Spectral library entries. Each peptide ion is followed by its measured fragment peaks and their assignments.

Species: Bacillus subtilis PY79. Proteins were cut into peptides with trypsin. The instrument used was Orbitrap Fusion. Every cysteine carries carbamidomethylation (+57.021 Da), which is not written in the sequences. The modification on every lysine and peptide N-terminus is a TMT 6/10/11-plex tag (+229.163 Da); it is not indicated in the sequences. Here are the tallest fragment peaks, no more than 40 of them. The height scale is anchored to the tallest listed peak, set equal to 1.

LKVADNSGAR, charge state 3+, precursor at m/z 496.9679
110.0713 : 0.05;
158.0925 : 0.06 = y(1)-17;
175.1191 : 0.11 = y(1);
230.1705 : 0.28 = tag ion;
248.1811 : 0.15;
259.2649 : 1.00;
315.2600 : 0.05 = a(1);
343.2549 : 0.05 = b(1);
367.2299 : 0.04;
376.2766 : 0.08;
490.3199 : 0.05;
504.2539 : 0.20 = y(5);
636.3936 : 0.08;
690.3187 : 0.07 = y(7);
700.5174 : 0.08 = b(2);
771.5865 : 0.05 = a(3);
789.3881 : 0.06 = y(8);
799.5825 : 0.05 = b(3);
827.5219 : 0.04;
828.5201 : 0.08;
835.4686 : 0.05;
870.6195 : 0.05 = b(4);
885.5565 : 0.10;
975.6520 : 0.05;
985.6469 : 0.28 = b(5);
1083.6112 : 0.06;
1099.6904 : 0.13 = b(6);
1146.6453 : 0.08 = y(9);
1156.6174 : 0.06;
1158.7284 : 0.06 = a(7);
1172.6409 : 0.18;
1174.6364 : 0.25;
1186.7224 : 0.08 = b(7);
1225.7224 : 0.04 = b(8)-18;
1243.7444 : 0.16 = b(8);
1259.7305 : 0.07;
1313.7450 : 0.09;
1325.7065 : 0.05;
1330.7634 : 0.57;
1488.8928 : 0.88 = precursor
How sure: high

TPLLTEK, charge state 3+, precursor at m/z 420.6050
102.0550 : 0.03 = imm. E;
110.0713 : 0.05;
120.0808 : 0.03;
140.0706 : 0.03;
176.1597 : 0.10;
183.1492 : 0.03;
188.1597 : 0.04;
203.1028 : 0.06;
230.1704 : 0.46 = tag ion;
248.1810 : 0.06;
259.2650 : 0.95;
287.1920 : 0.14;
303.2234 : 0.15 = a(1);
313.2078 : 0.05;
313.2437 : 0.03;
331.2184 : 1.00 = b(1);
366.2709 : 0.06;
376.2764 : 0.73 = y(1);
384.2451 : 0.21;
391.3251 : 0.03;
392.3281 : 0.18;
400.2765 : 0.23 = a(2);
410.2609 : 0.04 = b(2)-18;
428.2716 : 0.05 = b(2);
467.3016 : 0.03;
469.3346 : 0.02;
487.3089 : 0.18 = y(2)-18;
505.3196 : 0.46 = y(2);
513.3610 : 0.52 = a(3);
527.3046 : 0.05;
541.3561 : 1.00 = b(3);
543.3350 : 0.03;
562.3406 : 0.03;
588.3572 : 0.04 = y(3)-18;
606.3677 : 0.46 = y(3);
616.3518 : 0.08;
626.4454 : 0.08 = a(4);
654.4404 : 0.15 = b(4);
701.4410 : 0.07 = y(4)-18;
719.4522 : 0.04 = y(4)
How sure: high

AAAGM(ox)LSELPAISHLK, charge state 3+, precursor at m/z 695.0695
110.0710 : 0.13 = imm. H;
169.0973 : 0.08;
173.0710 : 0.09;
176.1598 : 0.06;
225.0985 : 0.08;
230.1704 : 0.61 = tag ion;
248.1812 : 0.10;
259.2672 : 1.00;
314.6851 : 0.08;
373.2769 : 0.16;
376.2765 : 0.63 = y(1);
401.2718 : 0.65;
489.3611 : 0.31 = y(2);
500.3039 : 0.21 = b(4);
513.3359 : 0.93;
583.3408 : 0.12 = b(5)-64;
626.4203 : 0.26 = y(3);
628.3629 : 0.33;
647.3400 : 0.43 = b(5);
654.3786 : 0.11;
672.3896 : 0.27;
713.4523 : 0.31 = y(4);
741.4479 : 0.27;
757.4785 : 0.07;
760.4242 : 0.09 = b(6);
765.4480 : 0.14;
783.4576 : 0.08 = y(12)-18^2+;
785.4742 : 0.27;
826.5376 : 0.09 = y(5);
829.4467 : 0.07 = b(7)-18;
854.5341 : 0.11;
898.5621 : 0.10;
912.5008 : 0.21 = b(8)-64;
955.5756 : 0.10;
976.4994 : 0.20 = b(8);
994.6279 : 0.36 = y(7);
1012.6029 : 0.19;
1025.5881 : 0.07 = b(9)-64;
1089.5847 : 0.07 = b(9);
1230.6736 : 0.08
How sure: high